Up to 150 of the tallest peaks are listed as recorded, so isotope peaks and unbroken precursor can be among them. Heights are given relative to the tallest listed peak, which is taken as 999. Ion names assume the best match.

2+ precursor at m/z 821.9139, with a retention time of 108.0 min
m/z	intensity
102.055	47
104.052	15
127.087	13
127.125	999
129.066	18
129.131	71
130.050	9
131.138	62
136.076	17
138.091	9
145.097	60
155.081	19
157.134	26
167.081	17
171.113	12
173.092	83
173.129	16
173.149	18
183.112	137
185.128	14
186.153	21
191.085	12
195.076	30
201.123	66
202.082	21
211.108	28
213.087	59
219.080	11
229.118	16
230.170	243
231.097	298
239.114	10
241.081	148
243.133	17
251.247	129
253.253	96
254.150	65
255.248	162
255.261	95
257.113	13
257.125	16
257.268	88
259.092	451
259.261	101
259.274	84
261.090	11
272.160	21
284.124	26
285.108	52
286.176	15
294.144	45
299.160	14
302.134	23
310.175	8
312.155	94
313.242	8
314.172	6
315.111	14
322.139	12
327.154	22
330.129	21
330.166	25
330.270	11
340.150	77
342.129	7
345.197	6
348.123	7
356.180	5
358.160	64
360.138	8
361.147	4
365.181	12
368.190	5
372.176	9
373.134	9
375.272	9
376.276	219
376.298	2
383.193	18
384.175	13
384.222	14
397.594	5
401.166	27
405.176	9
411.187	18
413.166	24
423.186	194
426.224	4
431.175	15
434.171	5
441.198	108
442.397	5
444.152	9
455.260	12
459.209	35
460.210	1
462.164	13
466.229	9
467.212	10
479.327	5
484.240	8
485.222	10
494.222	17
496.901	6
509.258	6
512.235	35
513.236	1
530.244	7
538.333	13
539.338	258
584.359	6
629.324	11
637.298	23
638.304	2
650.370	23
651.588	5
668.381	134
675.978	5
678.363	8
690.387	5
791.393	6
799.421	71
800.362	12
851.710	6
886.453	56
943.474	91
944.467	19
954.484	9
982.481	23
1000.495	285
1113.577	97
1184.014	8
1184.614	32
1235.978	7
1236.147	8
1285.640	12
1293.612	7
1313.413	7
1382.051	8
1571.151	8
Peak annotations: reporter ion (127.125), b2 (259.092), a2 (231.097), y7 (1000.495), y2 (539.338), whole tag (230.170), y1 (376.276), b2-H2O (241.081), int. VT-H2O (183.112), y3 (668.381), b4-H2O (441.198), y8 (1113.577), y6 (943.474), int. TA (173.092), b3-H2O (340.150), y4 (799.421), reporter ion (129.131), int. VT (201.123), int. VTA-H2O (254.150), b3 (358.160), reporter ion (131.138), int. TA-CO (145.097), y5 (886.453), a1 (102.055), b5-H2O (512.235), b4 (459.209), y9 (1184.614), int. EV-H2O (211.108), int. AL-CO (157.134), a3 (330.166), y3-H2O (650.370), y7-H2O (982.481), int. VTA (272.160), int. GGS (202.082), int. TA-H2O (155.081), immonium Y (136.076), int. VT-CO (173.129), int. EV (229.118), int. TAL (286.176), immonium M (104.052), int. AL (185.128), int. LG (171.113), int. SM-CO (191.085), int. SM (219.080), int. ME (261.090), b5 (530.244), int. SME (348.123), b4 iso1 (460.210), b5-H2O iso1 (513.236)
Proposed sequence: EEVTALGGSMEYK[+229.1629]
Assignment confidence: secure
Other possibilities: n/a
Mods: a TMT 6/10/11-plex tag on K13
Chemical formula: C68[13C]4H116N15[15N]O25S
Mass error: +0.6 ppm
Matched intensity: 69%
Backbone bonds with an ion: 11 of 12
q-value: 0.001
Order taken from the database: none

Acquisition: The sample analysed here came from Mytilus galloprovincialis. Recorded for this sample: material: oocytes; multiplexed conditions: seawater control, DMSO 1.5 M, ethylene glycol 1.5 M, each cryoprotectant with flash freezing or monitored slow freezing; fraction: 1. Peptides were generated by digestion with trypsin. Analysis was carried out on LTQ Orbitrap Elite.